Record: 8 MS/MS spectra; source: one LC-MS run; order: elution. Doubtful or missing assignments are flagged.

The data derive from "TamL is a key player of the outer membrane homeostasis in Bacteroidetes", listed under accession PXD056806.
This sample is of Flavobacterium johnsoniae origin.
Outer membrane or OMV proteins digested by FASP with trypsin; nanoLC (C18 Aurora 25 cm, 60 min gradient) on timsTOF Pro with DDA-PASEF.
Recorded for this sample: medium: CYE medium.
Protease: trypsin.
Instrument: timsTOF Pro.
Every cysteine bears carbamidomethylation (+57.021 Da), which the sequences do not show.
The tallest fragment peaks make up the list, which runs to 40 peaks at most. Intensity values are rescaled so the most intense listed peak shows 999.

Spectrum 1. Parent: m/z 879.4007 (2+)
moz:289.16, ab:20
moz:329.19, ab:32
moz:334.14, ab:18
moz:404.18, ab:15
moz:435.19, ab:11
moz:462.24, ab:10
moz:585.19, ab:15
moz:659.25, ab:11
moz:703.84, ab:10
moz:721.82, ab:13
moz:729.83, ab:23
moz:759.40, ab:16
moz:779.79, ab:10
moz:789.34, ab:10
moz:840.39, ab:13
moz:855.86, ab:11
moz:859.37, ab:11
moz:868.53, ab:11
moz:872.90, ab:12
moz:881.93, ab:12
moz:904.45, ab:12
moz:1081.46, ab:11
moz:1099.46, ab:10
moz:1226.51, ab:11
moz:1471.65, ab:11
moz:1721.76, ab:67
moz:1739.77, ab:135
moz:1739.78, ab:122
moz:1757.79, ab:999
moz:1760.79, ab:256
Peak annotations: 329.19 [y3]; 904.45 [y8]; 703.84 [y14^2]; 334.14 [b3-18]; 435.19 [b4-18]
Top hit: YTSTGSGEATTEIMPGR
ID confidence: uncertain, 60%
Not ruled out: none found

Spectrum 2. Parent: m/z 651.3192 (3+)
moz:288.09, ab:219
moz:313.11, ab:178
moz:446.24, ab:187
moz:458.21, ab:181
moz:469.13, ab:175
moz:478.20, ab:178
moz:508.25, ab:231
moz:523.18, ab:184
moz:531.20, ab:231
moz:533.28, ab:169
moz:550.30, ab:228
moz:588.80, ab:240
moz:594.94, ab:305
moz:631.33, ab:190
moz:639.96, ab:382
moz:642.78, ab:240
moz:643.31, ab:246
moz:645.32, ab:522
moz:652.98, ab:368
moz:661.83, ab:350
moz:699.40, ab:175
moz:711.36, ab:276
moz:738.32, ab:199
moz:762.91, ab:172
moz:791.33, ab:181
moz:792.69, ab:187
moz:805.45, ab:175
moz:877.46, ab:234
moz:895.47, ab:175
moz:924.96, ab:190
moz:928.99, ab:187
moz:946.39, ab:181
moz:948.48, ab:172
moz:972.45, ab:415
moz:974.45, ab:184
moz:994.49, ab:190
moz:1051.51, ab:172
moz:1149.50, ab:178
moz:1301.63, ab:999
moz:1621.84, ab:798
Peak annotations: 508.25 [y4]; 533.28 [y10^2]; 661.83 [y12^2]; 711.36 [y13^2]; 1621.84 [y15]; 948.48 [y9-18]; 588.80 [y11-18^2]; 313.11 [b3-18]; 645.32 [precursor-18^3]
Top hit: NDTVTVQEVATGKTETMK
ID confidence: probable, 90%
Not ruled out: none found
Modified residues: none
Bonds covered: 5 of 17
Order taken from the database: N1-T3, V4-T5, Q7-E8, V9-T14, E15-K18

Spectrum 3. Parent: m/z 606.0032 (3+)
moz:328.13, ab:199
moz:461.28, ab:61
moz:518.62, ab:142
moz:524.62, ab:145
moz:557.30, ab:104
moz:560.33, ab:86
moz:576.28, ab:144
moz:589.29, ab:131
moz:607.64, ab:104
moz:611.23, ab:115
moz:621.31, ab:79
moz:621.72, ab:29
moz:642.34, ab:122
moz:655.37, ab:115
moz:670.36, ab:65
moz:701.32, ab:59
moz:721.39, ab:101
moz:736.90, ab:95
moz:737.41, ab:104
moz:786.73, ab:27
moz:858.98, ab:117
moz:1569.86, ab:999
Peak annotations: 461.28 [y4]; 560.33 [y5]; 736.90 [y13^2]; 1569.86 [y14]; 858.98 [y15^2]
Top hit: VFPTQNDKNLVVINSK
ID confidence: probable, 90%
Not ruled out: none found
Modified residues: none
Bonds covered: 5 of 15
Order taken from the database: T4-V11, I13-K16

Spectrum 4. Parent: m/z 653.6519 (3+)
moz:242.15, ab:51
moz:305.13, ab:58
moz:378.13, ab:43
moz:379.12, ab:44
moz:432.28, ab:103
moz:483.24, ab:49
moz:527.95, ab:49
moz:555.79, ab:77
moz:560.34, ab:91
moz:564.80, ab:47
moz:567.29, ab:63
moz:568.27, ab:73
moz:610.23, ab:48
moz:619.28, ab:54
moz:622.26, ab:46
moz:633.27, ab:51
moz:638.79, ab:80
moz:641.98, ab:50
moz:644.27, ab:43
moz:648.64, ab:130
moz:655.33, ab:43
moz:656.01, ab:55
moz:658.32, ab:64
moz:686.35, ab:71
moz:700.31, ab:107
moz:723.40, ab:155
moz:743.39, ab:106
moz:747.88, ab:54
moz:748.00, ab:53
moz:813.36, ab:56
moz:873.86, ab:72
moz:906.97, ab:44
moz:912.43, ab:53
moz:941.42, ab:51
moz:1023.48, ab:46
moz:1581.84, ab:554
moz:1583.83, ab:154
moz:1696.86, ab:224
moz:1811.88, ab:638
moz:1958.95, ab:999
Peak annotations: 432.28 [y4]; 560.34 [y5]; 723.40 [y6]; 564.80 [y9^2]; 686.35 [y11^2]; 1581.84 [y13]; 1696.86 [y14]; 1811.88 [y15]; 378.13 [b3]; 700.31 [b11^2]; 941.42 [b8-18]; 1958.95 [precursor]; 242.15 [internal QI]; 568.27 [internal YYQI]
Top hit: FDDPLNEKNYYQIATK
ID confidence: probable, 95%
Not ruled out: none found
Modified residues: none
Bonds covered: 8 of 15
Order taken from the database: P4-L5, N6-E7, K8-Y10, I13-K16

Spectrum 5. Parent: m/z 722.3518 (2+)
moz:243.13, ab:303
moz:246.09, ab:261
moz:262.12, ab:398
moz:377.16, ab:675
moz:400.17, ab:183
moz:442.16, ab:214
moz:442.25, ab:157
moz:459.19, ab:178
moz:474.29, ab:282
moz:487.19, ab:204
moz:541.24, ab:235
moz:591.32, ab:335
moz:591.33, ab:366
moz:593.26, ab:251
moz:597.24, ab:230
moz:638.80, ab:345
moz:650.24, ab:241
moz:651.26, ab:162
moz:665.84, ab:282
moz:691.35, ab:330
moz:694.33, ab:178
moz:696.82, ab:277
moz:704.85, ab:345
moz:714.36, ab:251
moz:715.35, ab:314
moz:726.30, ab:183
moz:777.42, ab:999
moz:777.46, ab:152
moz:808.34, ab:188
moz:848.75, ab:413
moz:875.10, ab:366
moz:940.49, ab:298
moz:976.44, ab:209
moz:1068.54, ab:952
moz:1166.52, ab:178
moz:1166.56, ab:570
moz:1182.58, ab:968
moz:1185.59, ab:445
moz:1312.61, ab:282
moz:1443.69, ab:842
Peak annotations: 591.33 [y5]; 777.42 [y6]; 940.49 [y7]; 1068.54 [y9]; 1182.58 [y10]; 262.12 [b2]; 1312.61 [y11-17]; 487.19 [b5-17]; 1443.69 [precursor]
Top hit: NFNGAYWETTIK
ID confidence: probable, 90%
Not ruled out: none found
Modified residues: none
Bonds covered: 5 of 11
Order taken from the database: N1-F2, G4-A5, E8-K12

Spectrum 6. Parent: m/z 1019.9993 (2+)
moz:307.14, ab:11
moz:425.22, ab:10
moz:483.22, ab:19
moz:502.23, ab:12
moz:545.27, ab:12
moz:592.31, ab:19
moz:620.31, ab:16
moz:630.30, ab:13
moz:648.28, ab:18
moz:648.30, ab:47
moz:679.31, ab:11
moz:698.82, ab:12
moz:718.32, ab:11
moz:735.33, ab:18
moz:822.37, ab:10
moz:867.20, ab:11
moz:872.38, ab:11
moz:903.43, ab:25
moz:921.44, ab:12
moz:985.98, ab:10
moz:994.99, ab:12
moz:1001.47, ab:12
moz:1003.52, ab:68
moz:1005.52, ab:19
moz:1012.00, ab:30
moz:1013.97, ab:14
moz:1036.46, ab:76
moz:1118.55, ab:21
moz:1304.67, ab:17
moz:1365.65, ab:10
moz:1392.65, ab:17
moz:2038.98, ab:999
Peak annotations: 592.31 [y5]; 1003.52 [y10]; 1118.55 [y11]; 1304.67 [y13]; 648.30 [b7]; 735.33 [b8]; 822.37 [b9]; 921.44 [b10]; 1036.46 [b11]; 483.22 [b6-18]; 903.43 [b10-18]; 620.31 [a7]; 2038.98 [precursor]
Top hit: GPSSATFSSVDPGGSINMVTK
ID confidence: probable, 90%
Not ruled out: none found
Modified residues: none
Bonds covered: 6 of 20
Order taken from the database: G1-F7, P12-I16, N17-K21

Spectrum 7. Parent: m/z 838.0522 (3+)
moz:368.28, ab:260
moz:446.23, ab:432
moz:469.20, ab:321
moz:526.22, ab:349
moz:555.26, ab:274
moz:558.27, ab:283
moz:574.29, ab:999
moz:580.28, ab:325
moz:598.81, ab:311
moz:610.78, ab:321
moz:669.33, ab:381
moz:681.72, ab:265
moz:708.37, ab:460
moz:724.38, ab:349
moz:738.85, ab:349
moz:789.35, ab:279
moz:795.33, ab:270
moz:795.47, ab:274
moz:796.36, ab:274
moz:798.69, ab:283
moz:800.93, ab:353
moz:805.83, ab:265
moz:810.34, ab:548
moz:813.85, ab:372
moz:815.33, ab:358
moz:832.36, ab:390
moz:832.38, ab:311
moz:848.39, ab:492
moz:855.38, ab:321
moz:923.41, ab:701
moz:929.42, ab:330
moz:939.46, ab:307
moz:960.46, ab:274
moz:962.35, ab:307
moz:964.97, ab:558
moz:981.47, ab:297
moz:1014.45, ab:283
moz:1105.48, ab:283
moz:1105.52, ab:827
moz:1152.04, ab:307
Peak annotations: 446.23 [y4]; 574.29 [y5]; 1105.52 [y10]; 964.97 [y19^2]; 469.20 [b4]; 810.34 [b7]; 923.41 [b8]; 832.38 [precursor-17^3]
Top hit: YTGFDPEIGGPTTAGM(ox)NNVQGVDR
ID confidence: probable, 90%
Not ruled out: none found
Modified residues: oxidation on M16
Bonds covered: 7 of 23
Order taken from the database: Y1-F4, P6-E7, G9-A14, G15-V19, G21-R24

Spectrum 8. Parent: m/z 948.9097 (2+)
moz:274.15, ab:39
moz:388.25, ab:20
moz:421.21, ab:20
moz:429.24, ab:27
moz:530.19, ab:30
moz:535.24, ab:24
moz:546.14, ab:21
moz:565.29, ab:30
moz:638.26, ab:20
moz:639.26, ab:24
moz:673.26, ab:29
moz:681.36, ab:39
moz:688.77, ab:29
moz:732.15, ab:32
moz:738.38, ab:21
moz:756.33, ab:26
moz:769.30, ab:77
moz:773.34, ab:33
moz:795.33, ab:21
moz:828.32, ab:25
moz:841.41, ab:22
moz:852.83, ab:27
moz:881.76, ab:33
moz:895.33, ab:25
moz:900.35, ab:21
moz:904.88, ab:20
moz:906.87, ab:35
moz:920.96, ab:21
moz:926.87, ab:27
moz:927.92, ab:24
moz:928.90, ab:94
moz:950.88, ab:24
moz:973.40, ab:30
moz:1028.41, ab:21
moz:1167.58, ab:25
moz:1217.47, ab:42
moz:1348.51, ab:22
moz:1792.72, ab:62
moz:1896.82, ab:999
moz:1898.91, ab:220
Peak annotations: 638.26 [y5]; 769.30 [y6]; 900.35 [y7]; 1028.41 [y8]; 673.26 [y11^2]; 828.32 [y13^2]; 681.36 [b5]; 738.38 [b6]; 1896.82 [precursor]
Top hit: LKYFEGMQMMNDMMK
ID confidence: probable, 90%
Not ruled out: none found
Modified residues: none
Bonds covered: 8 of 14
Order taken from the database: L1-K2, Y3-F4, N11-K15